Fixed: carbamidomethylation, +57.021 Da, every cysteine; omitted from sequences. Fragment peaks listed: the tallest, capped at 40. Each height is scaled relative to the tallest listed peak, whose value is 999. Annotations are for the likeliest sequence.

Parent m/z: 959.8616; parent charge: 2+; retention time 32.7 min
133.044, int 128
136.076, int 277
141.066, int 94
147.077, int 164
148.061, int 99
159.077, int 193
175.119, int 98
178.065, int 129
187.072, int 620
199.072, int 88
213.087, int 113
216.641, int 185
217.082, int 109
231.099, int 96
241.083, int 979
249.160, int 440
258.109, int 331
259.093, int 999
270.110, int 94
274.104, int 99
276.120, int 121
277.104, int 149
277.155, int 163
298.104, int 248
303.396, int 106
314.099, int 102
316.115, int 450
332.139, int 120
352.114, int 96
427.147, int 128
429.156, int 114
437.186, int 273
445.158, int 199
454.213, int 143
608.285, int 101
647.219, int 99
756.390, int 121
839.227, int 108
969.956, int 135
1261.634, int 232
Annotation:
133.044,immonium C(cam)
136.076,immonium Y
148.061,y1
249.160,a2
259.093,y2-H2O
274.104,internal SEG
277.104,y2
277.155,b2
298.104,internal EGE-H2O
316.115,internal EGE
437.186,b3
445.158,y4-H2O
608.285,b4
Call: YICK(+43.01)NCNEDSEGEEE
Chance of being right: 40%
Runners-up: other (prob. 60%)
Measured neutral mass: 1917.709 Da

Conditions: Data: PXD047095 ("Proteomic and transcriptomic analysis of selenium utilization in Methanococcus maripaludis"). This one is from Methanococcus maripaludis. The sample: strain: JJ (DSM 2067); genome: CP026606; material: cells; medium: McSe medium. Digestion enzyme: trypsin. Data were collected with HCD fragmentation on Q Exactive.